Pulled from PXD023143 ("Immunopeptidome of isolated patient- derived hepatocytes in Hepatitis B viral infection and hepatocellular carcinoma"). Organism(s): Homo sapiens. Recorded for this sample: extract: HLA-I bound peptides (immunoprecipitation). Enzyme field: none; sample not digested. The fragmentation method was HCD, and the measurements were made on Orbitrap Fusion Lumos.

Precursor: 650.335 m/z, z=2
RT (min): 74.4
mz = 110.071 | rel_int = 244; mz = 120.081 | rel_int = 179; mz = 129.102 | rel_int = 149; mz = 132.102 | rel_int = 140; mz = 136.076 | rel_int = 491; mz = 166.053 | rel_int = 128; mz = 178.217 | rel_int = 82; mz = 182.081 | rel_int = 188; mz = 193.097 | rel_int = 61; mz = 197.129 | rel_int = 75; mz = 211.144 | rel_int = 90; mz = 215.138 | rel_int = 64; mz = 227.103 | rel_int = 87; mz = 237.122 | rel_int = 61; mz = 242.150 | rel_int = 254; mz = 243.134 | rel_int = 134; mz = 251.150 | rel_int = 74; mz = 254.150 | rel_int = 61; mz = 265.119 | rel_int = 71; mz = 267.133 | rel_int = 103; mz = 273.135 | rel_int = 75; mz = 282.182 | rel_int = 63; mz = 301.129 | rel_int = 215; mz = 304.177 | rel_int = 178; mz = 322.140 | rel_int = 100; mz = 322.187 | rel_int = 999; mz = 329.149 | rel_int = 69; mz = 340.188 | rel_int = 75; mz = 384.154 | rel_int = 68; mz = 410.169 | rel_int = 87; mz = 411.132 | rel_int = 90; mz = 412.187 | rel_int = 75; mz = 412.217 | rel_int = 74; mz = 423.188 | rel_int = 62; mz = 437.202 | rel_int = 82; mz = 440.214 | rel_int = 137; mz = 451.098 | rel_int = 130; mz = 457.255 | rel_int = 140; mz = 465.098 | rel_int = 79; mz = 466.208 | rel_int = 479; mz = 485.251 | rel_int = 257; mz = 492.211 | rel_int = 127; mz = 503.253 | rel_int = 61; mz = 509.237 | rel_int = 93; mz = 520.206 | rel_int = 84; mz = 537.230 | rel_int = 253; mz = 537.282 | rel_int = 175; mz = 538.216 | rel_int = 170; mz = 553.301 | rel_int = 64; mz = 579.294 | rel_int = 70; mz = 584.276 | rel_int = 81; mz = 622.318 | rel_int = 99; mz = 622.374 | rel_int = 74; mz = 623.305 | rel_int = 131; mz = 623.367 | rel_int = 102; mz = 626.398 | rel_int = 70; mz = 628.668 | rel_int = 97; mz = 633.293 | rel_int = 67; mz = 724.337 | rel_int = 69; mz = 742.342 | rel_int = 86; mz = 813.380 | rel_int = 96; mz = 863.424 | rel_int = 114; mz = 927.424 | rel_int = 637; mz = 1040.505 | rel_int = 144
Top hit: LPEPM[Oxidation]GTANIQL 99%
Mods: oxidation on M5
Elemental formula: C56H94N14O19S
Theoretical neutral mass: 1298.6540 Da
Bonds covered: 9 of 11
From protein: Basigin (BSG, P35613)
Position in protein: 206-217
Order not fixed by the main ion series: L1-P2, G6-T7
Fragment matches:
| m/z | ion |
|---|---|
| 132.102 | y1+ |
| 211.144 | b2+ |
| 242.150 | y2-H2O+ |
| 243.134 | y2-NH3+ |
| 340.188 | b3+ |
| 584.276 | b5+ |
| 724.337 | b7-H2O+ |
| 742.342 | b7+ |
| 813.380 | b8+ |
| 863.424 | y8+ |
| 927.424 | b9+ |
| 1040.505 | b10+ |